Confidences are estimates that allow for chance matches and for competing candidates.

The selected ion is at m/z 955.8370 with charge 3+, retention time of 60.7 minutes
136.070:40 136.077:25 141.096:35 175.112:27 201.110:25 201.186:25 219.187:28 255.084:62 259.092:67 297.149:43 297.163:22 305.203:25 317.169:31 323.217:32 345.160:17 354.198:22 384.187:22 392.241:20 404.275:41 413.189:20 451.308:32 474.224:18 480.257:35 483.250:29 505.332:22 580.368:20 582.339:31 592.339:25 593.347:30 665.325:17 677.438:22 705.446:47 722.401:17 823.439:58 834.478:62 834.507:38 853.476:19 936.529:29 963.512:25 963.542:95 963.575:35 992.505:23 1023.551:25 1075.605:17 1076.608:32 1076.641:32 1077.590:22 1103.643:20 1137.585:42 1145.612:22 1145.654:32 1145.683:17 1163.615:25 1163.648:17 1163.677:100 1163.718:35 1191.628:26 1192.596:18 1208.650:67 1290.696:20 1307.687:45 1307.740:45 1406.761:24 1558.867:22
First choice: (+304.21)-SLSLEEISPAQVVANSLTEIAYAR
Certainty: almost certain
Modified residues: an iTRAQ 8-plex tag on the N-terminus; Error: -19.1 ppm; Explained intensity: 36%; Precursor neutral mass: 2864.489 Da
Fragment annotation:
136.077 → immonium Y
384.187 → SPAQ internal
392.241 → b(1)
480.257 → y(4)
505.332 → b(2)
593.347 → y(5)
705.446 → b(4)
823.439 → y(7)
834.478 → b(5)
936.529 → y(8)
963.542 → b(6)
1023.551 → y(9)
1076.608 → b(7)
1137.585 → y(10)
1145.654 → b(8)-H2O
1163.648 → b(8)
1208.650 → y(11)
1307.687 → y(12)
1406.761 → y(13)
1558.867 → b(12)

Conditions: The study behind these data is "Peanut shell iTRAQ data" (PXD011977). The sample comes from Arachis hypogaea. Recorded for this sample: run type: fraction series; material: shell; extract: high-pH reversed-phase peptide fraction; itraq channels: mixed treatment conditions. The proteins were cleaved with trypsin. The mass spectrometer was TripleTOF 5600.